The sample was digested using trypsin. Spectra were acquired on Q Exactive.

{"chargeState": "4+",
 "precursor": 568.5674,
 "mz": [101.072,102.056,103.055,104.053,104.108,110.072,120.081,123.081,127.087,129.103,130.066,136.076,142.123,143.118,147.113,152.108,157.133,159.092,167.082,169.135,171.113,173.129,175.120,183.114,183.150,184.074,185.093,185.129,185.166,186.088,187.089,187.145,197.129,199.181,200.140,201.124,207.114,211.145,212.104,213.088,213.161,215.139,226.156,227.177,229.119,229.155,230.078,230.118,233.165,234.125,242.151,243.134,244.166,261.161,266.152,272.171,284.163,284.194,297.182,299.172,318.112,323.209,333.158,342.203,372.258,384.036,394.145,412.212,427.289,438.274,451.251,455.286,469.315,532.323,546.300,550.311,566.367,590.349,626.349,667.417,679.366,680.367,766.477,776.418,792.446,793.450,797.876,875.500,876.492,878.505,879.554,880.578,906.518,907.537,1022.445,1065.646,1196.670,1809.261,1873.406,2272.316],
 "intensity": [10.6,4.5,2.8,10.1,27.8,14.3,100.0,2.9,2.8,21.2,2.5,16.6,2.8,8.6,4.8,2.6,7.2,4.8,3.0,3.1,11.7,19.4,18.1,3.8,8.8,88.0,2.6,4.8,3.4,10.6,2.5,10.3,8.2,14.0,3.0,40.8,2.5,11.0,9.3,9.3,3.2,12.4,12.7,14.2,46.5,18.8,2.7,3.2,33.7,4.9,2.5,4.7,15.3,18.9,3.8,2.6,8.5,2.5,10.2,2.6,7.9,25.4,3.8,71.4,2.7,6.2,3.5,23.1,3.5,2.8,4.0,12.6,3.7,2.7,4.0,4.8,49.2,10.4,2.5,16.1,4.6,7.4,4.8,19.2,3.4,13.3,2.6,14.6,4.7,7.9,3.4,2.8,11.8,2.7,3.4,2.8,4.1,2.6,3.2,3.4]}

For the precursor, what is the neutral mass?
The neutral mass is 2270.240 Da, from (m/z − 1.00728) × 4.

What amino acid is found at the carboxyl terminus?
Lysine (K)

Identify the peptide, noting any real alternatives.
LTSIQTVANFMDALVTPPKPK [confident]

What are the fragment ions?
101.07: imm. Q
104.05: imm. M
120.08: imm. F
129.10: y1-18
147.11: y1
187.15: a2
197.13: b2-18
215.14: b2
226.16: y2-18
244.17: y2
284.16: b3-18
318.11: internal MDA
323.21: internal PPK
333.16: internal ANF
372.26: y3
394.15: internal FMD
469.32: y4
566.37: y5
626.35: b6-18
667.42: y6
766.48: y7
879.55: y8
1065.65: y10
1196.67: y11

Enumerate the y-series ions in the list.
y1, y2, y3, y4, y5, y6, y7, y8, y10 and y11.